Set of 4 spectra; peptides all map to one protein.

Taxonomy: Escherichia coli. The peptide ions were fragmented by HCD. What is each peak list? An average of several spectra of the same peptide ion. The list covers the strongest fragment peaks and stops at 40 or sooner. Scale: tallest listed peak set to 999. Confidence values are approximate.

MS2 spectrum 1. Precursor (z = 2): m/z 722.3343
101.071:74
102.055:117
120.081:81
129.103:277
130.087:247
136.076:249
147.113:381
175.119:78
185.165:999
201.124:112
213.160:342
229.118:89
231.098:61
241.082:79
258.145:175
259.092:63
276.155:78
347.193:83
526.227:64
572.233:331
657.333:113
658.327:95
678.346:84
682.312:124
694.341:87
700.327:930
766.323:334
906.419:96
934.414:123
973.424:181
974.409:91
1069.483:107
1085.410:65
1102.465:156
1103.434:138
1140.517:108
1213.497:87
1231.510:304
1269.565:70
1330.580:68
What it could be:
- LVEEGTDPAYAEK, carrying a sodium ion in place of a proton (+21.982 Da) at an undetermined site	secure, 99%
What each peak is:
147.113 → y1
276.155 → y2
347.193 → y3
678.346 → y6
973.424 → y9
1102.465 → y10
1231.510 → y11
1330.580 → y12
213.160 → b2
766.323 → b7
934.414 → b9
129.103 → y1-H2O
130.087 → y1-NH3
258.145 → y2-H2O
1213.497 → y11-H2O
185.165 → a2
906.419 → a9
201.124 → VE-CO internal
229.118 → VE internal
231.098 → EE-CO internal
241.082 → EE-H2O internal
259.092 → EE internal
102.055 → imm(E)
136.076 → imm(Y)

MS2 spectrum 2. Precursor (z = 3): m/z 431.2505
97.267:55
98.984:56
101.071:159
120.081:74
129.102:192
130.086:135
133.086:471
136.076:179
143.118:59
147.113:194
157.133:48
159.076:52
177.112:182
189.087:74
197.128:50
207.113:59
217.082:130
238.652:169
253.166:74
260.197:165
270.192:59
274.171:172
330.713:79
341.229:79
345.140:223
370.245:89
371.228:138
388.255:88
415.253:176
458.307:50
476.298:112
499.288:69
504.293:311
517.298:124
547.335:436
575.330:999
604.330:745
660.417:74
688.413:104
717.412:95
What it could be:
- LRAYALSEQLK	secure, 99%
What each peak is:
147.113 → y1
260.197 → y2
388.255 → y3
517.298 → y4
604.330 → y5
717.412 → y6
270.192 → b2
341.229 → b3
504.293 → b4
575.330 → b5
688.413 → b6
129.102 → y1-H2O
130.086 → y1-NH3
370.245 → y3-H2O
371.228 → y3-NH3
499.288 → y4-H2O
253.166 → b2-NH3
476.298 → a4
547.335 → a5
660.417 → a6
189.087 → SE-CO internal
217.082 → SE internal
345.140 → SEQ internal
101.071 → imm(Q)
136.076 → imm(Y)

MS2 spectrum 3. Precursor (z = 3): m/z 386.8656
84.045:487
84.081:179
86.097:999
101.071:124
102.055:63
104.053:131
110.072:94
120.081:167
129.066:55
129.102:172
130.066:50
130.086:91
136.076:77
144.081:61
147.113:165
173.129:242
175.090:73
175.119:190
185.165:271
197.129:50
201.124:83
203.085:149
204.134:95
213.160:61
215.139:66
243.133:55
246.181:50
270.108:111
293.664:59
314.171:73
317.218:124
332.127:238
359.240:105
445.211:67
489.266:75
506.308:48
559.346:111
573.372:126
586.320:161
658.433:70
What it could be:
- MAELQPGDLGK	secure, 99%
What each peak is:
147.113 → y1
204.134 → y2
317.218 → y3
489.266 → y5
586.320 → y6
293.664 → y6(2+)
203.085 → b2
332.127 → b3
445.211 → b4
129.102 → y1-H2O
130.086 → y1-NH3
175.090 → a2
215.139 → EL-CO internal
243.133 → EL internal
270.108 → PGD internal
314.171 → AEL internal
84.045 → imm(E-H2O)
84.081 → imm(K-NH3)
86.097 → imm(L/I)
101.071 → imm(Q)
102.055 → imm(E)
104.053 → imm(M)

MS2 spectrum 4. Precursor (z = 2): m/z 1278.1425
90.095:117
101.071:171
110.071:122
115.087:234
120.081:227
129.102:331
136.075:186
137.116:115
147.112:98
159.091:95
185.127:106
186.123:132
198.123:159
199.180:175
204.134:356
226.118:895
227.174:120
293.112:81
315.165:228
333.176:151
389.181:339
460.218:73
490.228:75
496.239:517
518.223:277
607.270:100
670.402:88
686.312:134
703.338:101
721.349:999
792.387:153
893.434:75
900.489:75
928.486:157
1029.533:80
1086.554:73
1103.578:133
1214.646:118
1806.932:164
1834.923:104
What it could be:
- LLTWREETGKTAFETAPQYEGK	secure, 99%
What each peak is:
147.112 → y1
204.134 → y2
333.176 → y3
496.239 → y4
721.349 → y6
792.387 → y7
893.434 → y8
227.174 → b2
670.402 → b5
928.486 → b7
1029.533 → b8
1086.554 → b9
1214.646 → b10
1834.923 → b16
129.102 → y1-H2O
186.123 → y2-H2O
315.165 → y3-H2O
607.270 → y5-NH3
703.338 → y6-H2O
199.180 → a2
900.489 → a7
1806.932 → a16
198.123 → PQ-CO internal
226.118 → PQ internal
293.112 → YE internal
389.181 → PQY internal
460.218 → APQY internal
518.223 → PQYE internal
101.071 → imm(Q)
120.081 → imm(F)
136.075 → imm(Y)
159.091 → imm(W)

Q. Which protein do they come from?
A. Ketol-acid reductoisomerase (NADP(+)) (ilvC, P05793).

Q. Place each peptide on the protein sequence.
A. LVEEGTDPAYAEK (240-252), LRAYALSEQLK (283-293), LLTWREETGKTAFETAPQYEGK (327-348), MAELQPGDLGK (436-446).

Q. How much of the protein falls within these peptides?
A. Sequence coverage: 57/491 residues, 12%.